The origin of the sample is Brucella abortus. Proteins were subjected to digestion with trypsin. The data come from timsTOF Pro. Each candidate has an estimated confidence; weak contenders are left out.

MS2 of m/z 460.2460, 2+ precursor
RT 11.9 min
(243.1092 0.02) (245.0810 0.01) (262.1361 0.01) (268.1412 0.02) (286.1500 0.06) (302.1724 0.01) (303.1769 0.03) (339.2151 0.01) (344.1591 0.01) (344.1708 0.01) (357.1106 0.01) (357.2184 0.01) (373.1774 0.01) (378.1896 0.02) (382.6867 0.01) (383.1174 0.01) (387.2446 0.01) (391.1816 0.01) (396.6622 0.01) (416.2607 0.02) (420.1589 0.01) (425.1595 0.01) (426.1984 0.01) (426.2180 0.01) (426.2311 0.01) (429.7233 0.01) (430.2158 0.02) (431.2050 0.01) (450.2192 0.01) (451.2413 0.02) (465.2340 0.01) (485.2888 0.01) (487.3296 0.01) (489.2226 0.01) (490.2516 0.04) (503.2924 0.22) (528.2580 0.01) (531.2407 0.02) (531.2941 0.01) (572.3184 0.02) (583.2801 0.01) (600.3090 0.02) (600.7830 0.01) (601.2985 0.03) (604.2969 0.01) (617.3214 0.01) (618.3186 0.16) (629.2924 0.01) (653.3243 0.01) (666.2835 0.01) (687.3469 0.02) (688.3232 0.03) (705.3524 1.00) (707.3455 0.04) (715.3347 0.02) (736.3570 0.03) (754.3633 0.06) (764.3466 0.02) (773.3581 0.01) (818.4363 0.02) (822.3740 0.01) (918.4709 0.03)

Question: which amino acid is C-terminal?
Residue: arginine (R).

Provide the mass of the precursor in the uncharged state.
The m/z less the proton mass (1.00728), all multiplied by 2, is 918.477 Da.

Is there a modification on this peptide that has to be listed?
Yes, the peptide bears deamidation on N4.

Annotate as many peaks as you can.
303.1769 -> y2 +QR | 416.2607 -> y3 +I | 503.2924 -> y4 +S | 618.3186 -> y5 +N(deam) | 705.3524 -> y6 +S | 818.4363 -> y7 +I | 302.1724 -> b3 +TIS | 286.1500 -> y2-17 | 600.3090 -> y5-18 | 601.2985 -> y5-17 | 687.3469 -> y6-18 | 688.3232 -> y6-17 | 344.1708 -> y6-18^2 | 451.2413 -> p-18^2

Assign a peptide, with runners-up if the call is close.
TISN(deam)SIQR
How sure: 99%

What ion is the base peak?
m/z 705.3524 is assigned as y6, that is, the last 6 residues (SNSIQR), charge 1+.

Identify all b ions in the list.
b3.

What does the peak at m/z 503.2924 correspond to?
Peak m/z 503.2924 -> y4: the last 4 residues (SIQR), charge 1+.